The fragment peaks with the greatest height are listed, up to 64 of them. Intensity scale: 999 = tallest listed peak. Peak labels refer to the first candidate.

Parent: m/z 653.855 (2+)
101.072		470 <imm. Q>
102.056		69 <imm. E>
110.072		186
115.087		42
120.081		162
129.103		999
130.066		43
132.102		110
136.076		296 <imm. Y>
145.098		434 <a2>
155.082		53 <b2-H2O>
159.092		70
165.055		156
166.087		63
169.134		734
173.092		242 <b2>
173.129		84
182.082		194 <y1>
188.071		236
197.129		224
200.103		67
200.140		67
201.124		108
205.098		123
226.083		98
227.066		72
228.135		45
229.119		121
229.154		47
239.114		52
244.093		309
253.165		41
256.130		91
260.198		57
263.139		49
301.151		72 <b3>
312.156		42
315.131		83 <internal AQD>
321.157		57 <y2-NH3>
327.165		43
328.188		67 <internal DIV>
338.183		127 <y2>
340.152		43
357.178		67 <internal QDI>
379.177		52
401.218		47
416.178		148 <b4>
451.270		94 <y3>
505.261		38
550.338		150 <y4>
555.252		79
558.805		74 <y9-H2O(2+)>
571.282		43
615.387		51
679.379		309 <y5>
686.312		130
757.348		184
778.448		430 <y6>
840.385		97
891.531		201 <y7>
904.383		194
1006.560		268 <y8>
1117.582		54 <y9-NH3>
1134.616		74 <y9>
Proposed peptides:
1. TAQDIVEVIRY	0.99
Modifications: none
Chemical formula: C58H95N15O19
Calculated mass: 1305.6929 Da
Intensity explained: 42%
Backbone bonds with an ion: 9 of 10
Protein: DNA-directed RNA polymerase subunit beta (rpoB, A0A0K2GAJ6)
Organism: Nitrospira moscoviensis
Order not fixed by the main ion series: T1-A2

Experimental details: Source species: Nitrospira moscoviensis. Sample conditions: strain: M-1; genome: NZ_CP011801.1; material: cells; medium: NOB mineral salts medium with nitrite; setting: membrane bioreactor, steady state; extract: membrane protein fraction (DDM solubilised). enzyme=chymotrypsin. Spectrometer: Q Exactive.